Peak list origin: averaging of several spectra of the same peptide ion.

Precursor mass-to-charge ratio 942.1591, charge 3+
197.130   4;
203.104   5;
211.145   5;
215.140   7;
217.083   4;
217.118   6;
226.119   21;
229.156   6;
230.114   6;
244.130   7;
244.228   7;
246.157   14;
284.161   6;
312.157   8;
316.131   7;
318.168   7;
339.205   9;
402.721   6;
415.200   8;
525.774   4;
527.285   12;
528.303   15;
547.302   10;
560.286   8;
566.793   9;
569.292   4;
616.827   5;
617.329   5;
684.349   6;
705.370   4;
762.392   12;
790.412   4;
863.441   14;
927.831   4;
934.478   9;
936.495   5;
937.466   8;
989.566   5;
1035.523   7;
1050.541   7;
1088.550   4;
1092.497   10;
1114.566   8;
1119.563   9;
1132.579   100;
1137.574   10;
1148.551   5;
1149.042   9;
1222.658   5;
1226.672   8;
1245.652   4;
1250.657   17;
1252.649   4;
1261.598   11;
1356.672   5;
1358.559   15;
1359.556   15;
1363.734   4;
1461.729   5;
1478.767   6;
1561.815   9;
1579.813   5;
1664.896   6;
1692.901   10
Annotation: y11 = 1132.58; b11 = 1250.66; y8 = 863.44; y7 = 762.39; y4 = 547.30; b15 = 1692.90; b10 = 1137.57; b14-H2O = 1561.82; b10-H2O = 1119.56; y9 = 934.48; y11^2 = 566.79; y11-H2O = 1114.57; b10-H2O^2 = 560.29; b9 = 1050.54; internal TL = 215.14; y10 = 1035.52; a15 = 1664.90; internal ATG = 230.11; b13 = 1478.77; prec-NH3^3 = 936.50; b11-H2O^2 M+1 = 617.33; internal LP = 211.15; y14 = 1461.73; a11 = 1222.66; b14 = 1579.81; b11-H2O^2 = 616.83; b9^2 = 525.77; b24-H2O^2 = 1252.65; b10^2 = 569.29; internal DT = 217.08; y6 = 705.37; y12 = 1245.65; internal TL-H2O = 197.13; b14^2 = 790.41; b12 = 1363.73
Ranking:
- LRDYFAGNLSIIDTLPTATGGTPFQR [0.99]
Molecular formula: C127H198N34O39; Calculated mass: 2823.4555 Da; Residues whose order the peaks leave open: L1-L9, G21-T22, P23-R26

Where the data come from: Sample organism: Escherichia coli. Note that fragmentation was by HCD.